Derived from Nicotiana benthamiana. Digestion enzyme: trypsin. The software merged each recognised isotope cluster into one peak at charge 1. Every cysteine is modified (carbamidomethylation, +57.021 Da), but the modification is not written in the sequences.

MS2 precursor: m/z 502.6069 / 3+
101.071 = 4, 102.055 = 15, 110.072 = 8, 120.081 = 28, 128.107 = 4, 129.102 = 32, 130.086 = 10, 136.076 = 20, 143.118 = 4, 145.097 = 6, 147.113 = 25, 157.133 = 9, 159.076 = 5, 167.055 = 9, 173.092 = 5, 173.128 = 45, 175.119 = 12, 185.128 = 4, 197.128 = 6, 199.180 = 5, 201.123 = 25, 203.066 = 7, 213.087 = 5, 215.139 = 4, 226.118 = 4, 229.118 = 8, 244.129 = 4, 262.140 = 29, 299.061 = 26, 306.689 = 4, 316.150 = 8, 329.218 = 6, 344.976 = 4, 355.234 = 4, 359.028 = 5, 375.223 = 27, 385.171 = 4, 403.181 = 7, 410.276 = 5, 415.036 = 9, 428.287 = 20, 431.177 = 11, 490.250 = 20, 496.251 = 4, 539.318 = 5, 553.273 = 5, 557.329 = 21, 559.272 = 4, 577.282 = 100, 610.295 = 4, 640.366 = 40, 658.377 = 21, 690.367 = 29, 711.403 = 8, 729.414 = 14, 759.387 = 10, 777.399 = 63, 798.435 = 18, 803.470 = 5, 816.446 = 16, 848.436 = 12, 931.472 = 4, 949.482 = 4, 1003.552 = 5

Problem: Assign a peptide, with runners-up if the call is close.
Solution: KSIVETASLSN[+0.9840]LDK 0.99

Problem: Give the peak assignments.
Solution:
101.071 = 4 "n/a", 102.055 = 15 "imm. E", 110.072 = 8 "n/a", 120.081 = 28 "n/a", 128.107 = 4 "n/a", 129.102 = 32 "y(1)-H2O", 130.086 = 10 "y(1)-NH3", 136.076 = 20 "n/a", 143.118 = 4 "n/a", 145.097 = 6 "internal-TA-CO", 147.113 = 25 "y(1)", 157.133 = 9 "n/a", 159.076 = 5 "internal-AS", 167.055 = 9 "n/a", 173.092 = 5 "internal-TA", 173.128 = 45 "internal-SI-CO", 175.119 = 12 "n/a", 185.128 = 4 "n/a", 197.128 = 6 "n/a", 199.180 = 5 "n/a", 201.123 = 25 "internal-SI", 203.066 = 7 "internal-SN[+0.9840]", 213.087 = 5 "n/a", 215.139 = 4 "n/a", 226.118 = 4 "n/a", 229.118 = 8 "internal-VE", 244.129 = 4 "y(2)-H2O", 262.140 = 29 "y(2)", 299.061 = 26 "n/a", 306.689 = 4 "n/a", 316.150 = 8 "internal-LSN[+0.9840]", 329.218 = 6 "b(3)", 344.976 = 4 "n/a", 355.234 = 4 "n/a", 359.028 = 5 "n/a", 375.223 = 27 "y(3)", 385.171 = 4 "n/a", 403.181 = 7 "internal-SLSN[+0.9840]", 410.276 = 5 "b(4)-H2O", 415.036 = 9 "n/a", 428.287 = 20 "b(4)", 431.177 = 11 "internal-SN[+0.9840]LD", 490.250 = 20 "y(4)", 496.251 = 4 "n/a", 539.318 = 5 "b(5)-H2O", 553.273 = 5 "n/a", 557.329 = 21 "b(5)", 559.272 = 4 "y(5)-H2O", 577.282 = 100 "y(5)", 610.295 = 4 "n/a", 640.366 = 40 "b(6)-H2O", 658.377 = 21 "b(6)", 690.367 = 29 "y(6)", 711.403 = 8 "b(7)-H2O", 729.414 = 14 "b(7)", 759.387 = 10 "y(7)-H2O", 777.399 = 63 "y(7)", 798.435 = 18 "b(8)-H2O", 803.470 = 5 "n/a", 816.446 = 16 "b(8)", 848.436 = 12 "y(8)", 931.472 = 4 "y(9)-H2O", 949.482 = 4 "y(9)", 1003.552 = 5 "n/a"